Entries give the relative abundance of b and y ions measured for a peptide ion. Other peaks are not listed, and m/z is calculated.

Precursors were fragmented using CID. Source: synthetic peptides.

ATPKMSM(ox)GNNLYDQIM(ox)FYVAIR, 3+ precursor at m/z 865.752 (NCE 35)
288.20[0.06] y2
311.19[0.04] y5^2+
359.24[0.27] y3
384.72[0.02] y6^2+
458.31[0.31] y4
514.78[0.12] y8^2+
524.73[0.14] b10^2+
529.28[0.14] b5
578.81[0.08] y9^2+
581.27[0.12] b11^2+
616.31[0.06] b6
621.37[0.35] y5
636.33[0.16] y10^2+
662.80[0.22] b12^2+
717.86[0.33] y11^2+
720.32[0.16] b13^2+
763.35[0.14] b7
768.44[0.53] y6
774.40[0.16] y12^2+
784.35[0.45] b14^2+
820.37[0.31] b8
831.42[0.18] y13^2+
840.89[0.65] b15^2+
888.44[0.12] y14^2+
914.41[0.22] b16^2+
915.48[1.00] y7
916.95[0.51] y15^2+
934.41[0.12] b9
987.94[0.16] b17^2+
990.47[0.08] y16^2+
1028.56[0.43] y8
1033.99[0.16] y17^2+
1048.46[0.18] b10
1069.47[0.37] b18^2+
1099.51[0.22] y18^2+
1119.01[0.24] b19^2+
1154.53[0.24] b20^2+
1156.62[0.20] y9
1161.54[0.24] b11
1163.56[0.06] y19^2+
1211.07[0.35] b21^2+
1212.08[0.45] y20^2+
1262.61[0.06] y21^2+
1271.65[0.39] y10
1324.60[0.12] b12
1434.71[0.18] y11
1439.63[0.06] b13
1567.69[0.04] b14
1680.77[0.04] b15

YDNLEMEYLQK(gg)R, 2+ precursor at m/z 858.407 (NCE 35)
279.10[0.05] b2
393.14[0.15] b3
417.26[0.31] y2
506.22[0.07] b4
541.28[0.04] y7^2+
545.32[0.76] y3
605.80[0.06] y8^2+
635.27[0.16] b5
658.40[0.68] y4
662.34[0.10] y9^2+
719.36[0.40] y10^2+
766.31[0.09] b6
771.35[0.01] b11^2+
776.87[0.09] y11^2+
821.46[0.95] y5
895.35[0.11] b7
950.51[0.71] y6
1058.41[0.12] b8
1081.55[1.00] y7
1171.50[0.15] b9
1210.59[0.90] y8
1299.56[0.11] b10
1323.67[0.10] y9
1437.72[0.02] y10
1541.69[0.12] b11
1552.74[0.01] y11

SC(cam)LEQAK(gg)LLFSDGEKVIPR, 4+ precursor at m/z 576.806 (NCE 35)
248.07[0.07] b2
272.17[0.05] y2
306.71[0.02] y5^2+
361.15[0.05] b3
371.23[0.02] y6^2+
383.21[0.01] y10^3+
385.26[0.08] y3
399.75[0.13] y7^2+
420.90[0.04] y11^3+
457.26[0.16] y8^2+
458.60[0.04] y12^3+
466.22[0.07] b7^2+
484.32[0.08] y4
490.20[0.08] b4
500.77[0.29] y9^2+
522.76[0.13] b8^2+
539.31[0.23] y13^3+
562.99[0.16] y14^3+
605.68[0.04] y15^3+
607.63[0.01] b15^3+
612.42[0.06] y5
618.26[0.07] b5
630.85[0.56] y11^2+
640.66[0.02] b16^3+
648.69[0.10] y16^3+
652.84[0.03] b10^2+
678.35[0.03] b17^3+
686.38[0.98] y17^3+
687.39[1.00] y12^2+
689.29[0.13] b6
710.70[0.01] b18^3+
739.73[0.06] y18^3+
741.46[0.03] y6
753.87[0.03] b12^2+
782.38[0.01] b13^2+
798.48[0.06] y7
808.46[0.05] y13^2+
843.98[0.02] y14^2+
910.95[0.02] b15^2+
913.51[0.02] y8
931.43[0.04] b7
1044.51[0.03] b8

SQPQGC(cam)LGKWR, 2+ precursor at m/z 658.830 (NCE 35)
216.10[0.02] b2
361.20[0.02] y2
546.31[0.03] y4
551.28[1.00] y9^2+
876.45[0.07] y7
1101.56[0.21] y9

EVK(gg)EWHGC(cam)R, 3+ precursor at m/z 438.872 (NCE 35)
175.12[0.03] y1
229.12[0.02] b2
265.12[0.06] y4^2+
358.16[1.00] y5^2+
392.17[0.14] y3
393.69[0.01] b5^2+
422.68[0.21] y6^2+
471.26[0.02] b3
529.23[0.06] y4
543.75[0.21] y7^2+
570.75[0.05] b8^2+
593.28[0.09] y8^2+
600.30[0.07] b4

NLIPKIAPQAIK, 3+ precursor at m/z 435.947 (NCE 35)
228.13[0.17] b2
278.68[0.05] y5^2+
314.19[0.02] y6^2+
331.23[0.01] y3
341.22[0.16] b3
370.74[0.01] y7^2+
375.75[0.04] b7^2+
483.31[0.67] y9^2+
523.82[0.02] b10^2+
539.85[1.00] y10^2+
556.35[0.10] y5
596.39[0.06] y11^2+
627.38[0.02] y6
740.47[0.02] y7

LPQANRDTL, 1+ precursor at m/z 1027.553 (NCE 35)
339.20[0.02] b3
410.24[0.05] b4
504.28[0.05] y4
524.28[0.07] b5
618.32[0.07] y5
680.38[0.29] b6
689.36[0.18] y6
795.41[0.73] b7
817.42[0.22] y7
896.46[0.21] b8
914.47[1.00] y8

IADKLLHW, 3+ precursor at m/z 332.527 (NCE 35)
185.13[0.05] b2
205.10[0.05] y1
271.17[0.01] b5^2+
284.67[0.04] y4^2+
342.16[0.01] y2
348.71[0.03] y5^2+
396.24[0.05] b7^2+
406.23[0.25] y6^2+
441.75[1.00] y7^2+
455.24[0.02] y3
568.32[0.01] y4

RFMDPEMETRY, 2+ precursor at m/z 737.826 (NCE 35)
435.22[0.02] b3
439.23[0.13] y3
550.24[1.00] b4
647.30[0.06] b5
699.31[0.07] y5
776.34[0.04] b6
907.38[0.03] b7
925.41[0.96] y7
1036.42[0.13] b8
1318.54[0.01] y10

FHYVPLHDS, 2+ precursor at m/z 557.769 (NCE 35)
221.08[0.03] y2
274.14[0.01] b4^2+
284.64[0.04] y5^2+
285.13[0.79] b2
358.14[0.16] y3
379.21[0.02] b6^2+
447.73[0.29] b7^2+
448.20[0.63] b3
471.22[0.10] y4
484.24[0.58] y8^2+
505.25[1.00] b8^2+
547.27[0.20] b4
568.27[0.54] y5
644.32[0.03] b5
667.34[0.41] y6
757.40[0.24] b6
830.40[0.95] y7
894.46[0.04] b7
967.46[0.06] y8

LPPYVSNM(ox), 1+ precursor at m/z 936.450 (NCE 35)
280.10[0.01] y2
367.13[0.05] y3
466.20[0.10] y4
471.26[0.14] b4
570.33[1.00] b5
629.26[0.06] y5
657.36[0.21] b6
726.31[0.63] y6
771.40[0.47] b7
823.37[0.65] y7

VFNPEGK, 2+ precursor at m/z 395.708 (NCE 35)
204.13[0.04] y2
247.14[0.36] b2
333.18[0.02] y3
346.17[0.02] y6^2+
361.19[0.14] b3
430.23[0.27] y4
544.27[1.00] y5
587.28[0.04] b5
691.34[0.12] y6